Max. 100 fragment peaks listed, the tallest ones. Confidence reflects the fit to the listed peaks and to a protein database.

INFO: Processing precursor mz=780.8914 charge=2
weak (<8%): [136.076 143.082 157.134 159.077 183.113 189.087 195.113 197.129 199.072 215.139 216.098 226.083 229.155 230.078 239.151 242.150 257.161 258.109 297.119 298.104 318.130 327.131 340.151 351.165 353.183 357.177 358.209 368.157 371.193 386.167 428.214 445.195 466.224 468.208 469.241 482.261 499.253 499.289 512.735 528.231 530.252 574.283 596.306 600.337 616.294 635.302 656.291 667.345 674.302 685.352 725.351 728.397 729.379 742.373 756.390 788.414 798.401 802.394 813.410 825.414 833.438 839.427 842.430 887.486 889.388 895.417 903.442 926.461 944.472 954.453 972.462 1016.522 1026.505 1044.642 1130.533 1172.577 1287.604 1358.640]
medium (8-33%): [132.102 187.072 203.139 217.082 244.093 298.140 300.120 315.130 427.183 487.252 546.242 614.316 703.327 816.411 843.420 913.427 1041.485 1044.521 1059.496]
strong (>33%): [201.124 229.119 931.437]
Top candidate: DLSETQKEIQDAAL (0.99)
Calculated mass: 1559.7679 Da | Matched intensity: 69% | From protein: Probable medium-chain specific acyl-CoA dehydrogenase 10, mitochondrial (acdh-10, Q22347) | Protein positions: 30-43 | Neutral mass: 1559.768 Da
Ion assignments:
y_1: 132.102
internal AA: 143.082
internal DA-CO: 159.077
internal DA: 187.072
internal SE-CO: 189.087
internal SE-H2O: 199.072
a_2: 201.124
y_2: 203.139
internal QD-CO: 216.098
internal SE: 217.082
b_2: 229.119
internal IQ: 242.150
internal QD: 244.093
internal QK: 257.161
internal DAA: 258.109
b_3-H2O: 298.140
internal SET-H2O: 300.120
internal QDA: 315.130
internal SET: 318.130
internal IQD: 357.177
internal TQK: 358.209
y_4-H2O: 371.193
internal QDAA: 386.167
b_4-H2O: 427.183
internal IQDA: 428.214
b_4: 445.195
b_8++: 466.224
internal ETQK: 487.252
y_5-H2O: 499.253
internal QKEI: 499.289
b_5-H2O: 528.231
b_5: 546.242
y_11-H2O++: 614.316
b_11-H2O++: 635.302
b_6-H2O: 656.291
b_6: 674.302
y_7-NH3: 742.373
b_7: 802.394
y_8: 887.486
a_8: 903.442
b_8-H2O: 913.427
b_8: 931.437
a_9: 1016.522
b_9-H2O: 1026.505
b_9: 1044.521
b_10: 1172.577
b_11: 1287.604
b_12: 1358.640

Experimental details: Taxon: Caenorhabditis elegans. Enzyme: chymotrypsin.